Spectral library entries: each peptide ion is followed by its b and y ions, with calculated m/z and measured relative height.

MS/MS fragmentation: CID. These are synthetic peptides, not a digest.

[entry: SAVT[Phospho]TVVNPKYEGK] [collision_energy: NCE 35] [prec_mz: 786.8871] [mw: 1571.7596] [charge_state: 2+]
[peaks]
496.2402 ... 30 y(4)+ / 624.3351 ... 20 y(5)+ / 639.2750 ... 20 b(6)+ /
685.3236 ... 10 b(12)++ / 707.8525 ... 20 y(12)++ / 713.8344 ... 10 b(13)++ /
721.3879 ... 170 y(6)+ / 738.3433 ... 999 b(7)+ / 743.3711 ... 20 y(13)++ /
835.4308 ... 100 y(7)+ / 852.3863 ... 20 b(8)+ / 934.4993 ... 130 y(8)+ /
1033.5676 ... 50 y(9)+ / 1134.6154 ... 40 y(10)+ / 1369.6399 ... 20 b(12)+
END

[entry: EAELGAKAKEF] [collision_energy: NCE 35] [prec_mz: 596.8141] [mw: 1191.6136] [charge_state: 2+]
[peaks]
201.0870 ... 60 b(2)+ / 295.1288 ... 70 y(2)+ / 311.6816 ... 180 y(5)++ /
330.1296 ... 230 b(3)+ / 350.1872 ... 30 b(7)++ / 375.7109 ... 40 y(7)++ /
423.2238 ... 100 y(3)+ / 432.2529 ... 180 y(8)++ / 443.2137 ... 50 b(4)+ /
449.7533 ... 70 b(9)++ / 494.2609 ... 180 y(4)+ / 496.7742 ... 350 y(9)++ /
500.2351 ... 70 b(5)+ / 514.2745 ... 999 b(10)++ / 532.2928 ... 270 y(10)++ /
571.2722 ... 80 b(6)+ / 622.3559 ... 220 y(5)+ / 693.3930 ... 170 y(6)+ /
699.3672 ... 70 b(7)+ / 750.4145 ... 849 y(7)+ / 770.4043 ... 120 b(8)+ /
863.4985 ... 350 y(8)+ / 898.4993 ... 430 b(9)+ / 992.5411 ... 90 y(9)+ /
1027.5419 ... 40 b(10)+
END

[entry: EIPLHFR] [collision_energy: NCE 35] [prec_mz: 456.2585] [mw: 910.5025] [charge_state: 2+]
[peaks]
243.1339 ... 60 b(2)+ / 322.1874 ... 50 y(2)+ / 335.1952 ... 999 y(5)++ /
391.7372 ... 70 y(6)++ / 459.2463 ... 40 y(3)+ / 572.3303 ... 40 y(4)+ /
669.3831 ... 410 y(5)+
END

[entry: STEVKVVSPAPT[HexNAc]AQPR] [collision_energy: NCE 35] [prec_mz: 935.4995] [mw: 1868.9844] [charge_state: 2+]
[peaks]
318.1296 ... 50 b(3)+ / 417.1980 ... 120 b(4)+ / 471.2674 ... 20 y(4)+ /
545.2930 ... 70 b(5)+ / 644.3614 ... 400 b(6)+ / 727.4041 ... 80 y(12)++ /
743.4298 ... 500 b(7)+ / 776.9383 ... 150 y(13)++ / 830.4618 ... 400 b(8)+ /
841.4596 ... 20 y(14)++ / 872.4472 ... 100 y(6)+ / 927.5146 ... 20 b(9)+ /
998.5517 ... 40 b(10)+ / 1040.5371 ... 889 y(8)+ / 1127.5691 ... 999 y(9)+ /
1226.6376 ... 699 y(10)+ / 1325.7059 ... 350 y(11)+ / 1453.8009 ... 60 y(12)+ /
1598.8271 ... 10 b(14)+
END

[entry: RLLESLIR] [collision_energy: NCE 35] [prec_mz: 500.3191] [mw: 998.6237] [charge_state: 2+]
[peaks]
175.1190 ... 619 y(1)+ / 270.1924 ... 50 b(2)+ / 288.2030 ... 70 y(2)+ /
356.7213 ... 30 b(6)++ / 383.2765 ... 110 b(3)+ / 401.2871 ... 70 y(3)+ /
422.2686 ... 20 y(7)++ / 488.3191 ... 949 y(4)+ / 512.3191 ... 599 b(4)+ /
599.3511 ... 200 b(5)+ / 617.3617 ... 120 y(5)+ / 712.4352 ... 899 b(6)+ /
730.4457 ... 380 y(6)+ / 825.5193 ... 999 b(7)+ / 843.5298 ... 490 y(7)+
END